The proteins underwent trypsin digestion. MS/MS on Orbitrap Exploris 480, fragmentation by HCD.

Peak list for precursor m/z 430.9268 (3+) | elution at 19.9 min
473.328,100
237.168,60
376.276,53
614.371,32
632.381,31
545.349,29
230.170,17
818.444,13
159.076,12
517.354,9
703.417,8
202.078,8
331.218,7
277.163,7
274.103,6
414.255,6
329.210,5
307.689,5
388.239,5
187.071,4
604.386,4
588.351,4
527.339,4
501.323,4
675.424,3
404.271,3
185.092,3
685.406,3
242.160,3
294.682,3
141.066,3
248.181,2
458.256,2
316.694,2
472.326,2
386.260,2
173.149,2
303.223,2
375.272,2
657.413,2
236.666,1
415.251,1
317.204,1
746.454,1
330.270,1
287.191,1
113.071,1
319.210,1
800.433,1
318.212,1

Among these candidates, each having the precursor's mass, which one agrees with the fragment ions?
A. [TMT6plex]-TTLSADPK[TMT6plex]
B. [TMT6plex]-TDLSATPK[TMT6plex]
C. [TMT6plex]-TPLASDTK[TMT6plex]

A. The matched b and y ions number 10 for A, 5 for B and 2 for C.

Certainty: 99%
Fragment ions: internal-SA-H2O (141.066), internal-SA (159.076), internal-AD (187.071), tag ion (230.170), y2 2+ (237.168), internal-SAD (274.103), y3 2+ (294.682), a1 (303.223), b1 (331.218), y1 (376.276), a2 (404.271), b2-H2O (414.255), y2 (473.328), a3 (517.354), b3-H2O (527.339), b3 (545.349), y3 (588.351), a4 (604.386), b4-H2O (614.371), b4 (632.381), a5 (675.424), b5-H2O (685.406), b5 (703.417), b6-H2O (800.433), b6 (818.444)